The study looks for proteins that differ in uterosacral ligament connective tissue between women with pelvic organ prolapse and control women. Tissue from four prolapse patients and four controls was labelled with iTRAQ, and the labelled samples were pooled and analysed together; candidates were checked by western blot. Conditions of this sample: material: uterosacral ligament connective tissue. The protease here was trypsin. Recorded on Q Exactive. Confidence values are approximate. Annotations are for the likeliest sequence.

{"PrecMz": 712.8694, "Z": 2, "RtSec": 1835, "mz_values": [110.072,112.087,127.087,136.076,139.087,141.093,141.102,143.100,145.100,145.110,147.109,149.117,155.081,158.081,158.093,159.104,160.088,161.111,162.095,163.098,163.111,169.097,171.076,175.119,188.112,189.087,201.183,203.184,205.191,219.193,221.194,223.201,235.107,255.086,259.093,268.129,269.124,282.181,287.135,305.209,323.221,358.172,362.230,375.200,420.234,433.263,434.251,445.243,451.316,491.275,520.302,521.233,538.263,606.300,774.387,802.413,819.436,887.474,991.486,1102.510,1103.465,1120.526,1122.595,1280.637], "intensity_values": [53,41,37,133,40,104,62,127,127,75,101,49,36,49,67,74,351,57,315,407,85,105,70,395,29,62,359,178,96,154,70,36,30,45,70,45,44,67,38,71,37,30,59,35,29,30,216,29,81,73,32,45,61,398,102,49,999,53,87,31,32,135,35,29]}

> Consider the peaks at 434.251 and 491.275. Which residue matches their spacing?
The gap amounts to 57.024; the matching residue is glycine (G) at residue mass 57.021.

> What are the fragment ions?
y1 175.119; y3 375.200; y4 538.263; y7 819.436; y9 991.486; b1 434.251; b2 491.275; b3 606.300; b5 774.387; b6 887.474; y1-NH3 158.093; y2-NH3 287.135; y3-NH3 358.172; y4-NH3 521.233; y7-NH3 802.413; int PAI 282.181; int PAIY 445.243; imm. R-NH3 112.087; imm. Y 136.076

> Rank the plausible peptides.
{"[iTRAQ8plex]-EGDPAIYAER": "99%"}